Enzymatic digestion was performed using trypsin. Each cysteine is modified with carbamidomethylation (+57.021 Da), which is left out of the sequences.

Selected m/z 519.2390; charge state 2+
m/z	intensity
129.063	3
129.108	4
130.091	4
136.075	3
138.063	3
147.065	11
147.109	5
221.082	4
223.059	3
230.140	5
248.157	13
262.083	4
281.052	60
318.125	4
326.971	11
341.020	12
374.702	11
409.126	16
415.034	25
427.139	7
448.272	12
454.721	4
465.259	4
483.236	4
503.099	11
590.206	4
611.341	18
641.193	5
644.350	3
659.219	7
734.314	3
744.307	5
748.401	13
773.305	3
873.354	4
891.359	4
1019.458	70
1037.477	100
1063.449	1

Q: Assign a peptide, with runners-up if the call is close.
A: ECHYSITK (confidence 0.99)

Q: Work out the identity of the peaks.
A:
* 136.075 = immonium Y
* 248.157 = y(2)
* 262.083 = a(2)
* 374.702 = y(6) 2+
* 409.126 = b(3)-H2O
* 427.139 = b(3)
* 448.272 = y(4)
* 454.721 = y(7) 2+
* 590.206 = b(4)
* 611.341 = y(5)
* 659.219 = b(5)-H2O
* 748.401 = y(6)
* 873.354 = b(7)-H2O
* 891.359 = b(7)
* 1037.477 = parent